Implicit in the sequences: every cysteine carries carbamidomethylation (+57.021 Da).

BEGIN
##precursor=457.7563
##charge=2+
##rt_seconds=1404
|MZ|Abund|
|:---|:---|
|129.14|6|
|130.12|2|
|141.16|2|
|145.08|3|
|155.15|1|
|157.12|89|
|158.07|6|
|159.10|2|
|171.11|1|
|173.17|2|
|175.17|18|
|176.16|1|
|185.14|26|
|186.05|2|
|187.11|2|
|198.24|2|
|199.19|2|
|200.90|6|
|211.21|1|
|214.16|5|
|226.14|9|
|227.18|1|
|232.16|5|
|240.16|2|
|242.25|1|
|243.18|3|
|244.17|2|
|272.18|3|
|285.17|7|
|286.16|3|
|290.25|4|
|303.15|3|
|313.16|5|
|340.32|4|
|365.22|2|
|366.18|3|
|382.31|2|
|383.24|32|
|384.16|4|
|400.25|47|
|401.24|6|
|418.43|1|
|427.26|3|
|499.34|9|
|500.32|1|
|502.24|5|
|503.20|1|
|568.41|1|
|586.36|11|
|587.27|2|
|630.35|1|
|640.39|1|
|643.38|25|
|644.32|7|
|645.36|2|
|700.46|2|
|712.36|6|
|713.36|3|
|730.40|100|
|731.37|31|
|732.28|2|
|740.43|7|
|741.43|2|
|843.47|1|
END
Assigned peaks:
a2: 157.12
y1: 175.17
b2: 185.14
b3: 272.18
y2: 303.15
y3-H2O: 382.31
y3-NH3: 383.24
y3-NH3 M+1: 384.16
y3: 400.25
y3 M+1: 401.24
y4: 499.34
y4 M+1: 500.32
y5: 586.36
y5 M+1: 587.27
y6: 643.38
y6 M+1: 644.32
y7-H2O: 712.36
y7: 730.40
y7 M+1: 731.37
b8: 740.43
b8 M+1: 741.43
Top candidate: ALSGSVPQR
Certainty: 99%
Next best: none in contention
Chemical formula: C38H67N13O13
Calculated monoisotopic mass: 913.4981 Da
Mass error: -0.1 ppm
Matched intensity: 78%
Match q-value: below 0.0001
Source protein: 6-phosphogluconate dehydrogenase, decarboxylating (gnd, A0QYE7)
Residues: 299-307
Precursor neutral mass: 913.498 Da
Stretches of unproven order: A1-L2

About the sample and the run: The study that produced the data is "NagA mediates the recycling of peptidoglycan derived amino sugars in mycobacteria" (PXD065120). The sample was sourced from Mycolicibacterium smegmatis. Sample conditions: material: whole cells; medium: Middlebrook 7H9; time: mid-exponential phase (OD600 0.8); genotype: wild type. Proteolysis was carried out with trypsin. Instrument = Orbitrap Fusion. The fragment scans are low resolution (about ±0.5 m/z).